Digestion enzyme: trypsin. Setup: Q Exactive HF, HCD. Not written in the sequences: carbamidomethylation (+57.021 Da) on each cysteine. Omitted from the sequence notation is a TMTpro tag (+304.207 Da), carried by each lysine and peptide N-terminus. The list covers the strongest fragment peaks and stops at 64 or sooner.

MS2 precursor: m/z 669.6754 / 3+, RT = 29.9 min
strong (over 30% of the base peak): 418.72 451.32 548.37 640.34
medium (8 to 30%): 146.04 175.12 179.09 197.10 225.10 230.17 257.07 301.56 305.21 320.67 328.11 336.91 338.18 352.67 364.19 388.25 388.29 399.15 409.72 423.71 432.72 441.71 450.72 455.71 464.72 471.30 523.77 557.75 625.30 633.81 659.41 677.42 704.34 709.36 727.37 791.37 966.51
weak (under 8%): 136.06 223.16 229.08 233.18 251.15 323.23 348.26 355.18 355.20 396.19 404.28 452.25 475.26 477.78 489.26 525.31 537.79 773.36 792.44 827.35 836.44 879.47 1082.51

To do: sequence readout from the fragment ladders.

Given a precursor m/z of 669.6754 and a charge of 3+, the neutral mass equals 2006.004 Da.

y series read C-terminus first; origin at water plus a proton (19.018):
y1 451.32: +432.30 = K(+304.21)
y2 548.37: +97.05 = P
y3 677.42: +129.05 = E
y4 792.44: +115.02 = D
y5 879.47: +87.03 = S
y6 966.51: +87.04 = S
Remaining mass between the last y ion and MH+: 1040.50 = residues not identified by this step

Here is the b series, read from the N-terminus and starting from a proton (1.007):
b1 452.25: +451.24 = M(+15.99) with the terminal +304.21
b3 704.34: +252.09 = a gap that fits D + H (order open)
b4 791.37: +87.03 = S

Joining the ladders at b 791.37 and y 966.51: 250.14 = a gap that fits H + L/I (order open)

These steps get as far as M[+15.9949](252.09 Da)S(250.14 Da)SSDEPK, leaving the gaps open.

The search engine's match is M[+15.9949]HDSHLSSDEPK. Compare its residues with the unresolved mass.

HD accounts for the 252.09 gap (calc. 252.086).
HL accounts for the 250.14 gap (calc. 250.143).
Calculated mass 2006.002 Da; observed 2006.004 Da.

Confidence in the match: high
Labelled peaks: 305.21 tag ion; 338.18 int SHL; 352.67 b3++; 396.19 b4++; 451.32 y1+; 452.25 b1+; 455.71 b5-H2O++; 464.72 b5++; 525.31 b2-CH4SO+; 548.37 y2+; 640.34 b3-CH4SO+; 659.41 y3-H2O+; 677.42 y3+; 704.34 b3+; 727.37 b4-CH4SO+; 773.36 b4-H2O+; 791.37 b4+; 792.44 y4+; 879.47 y5+; 966.51 y6+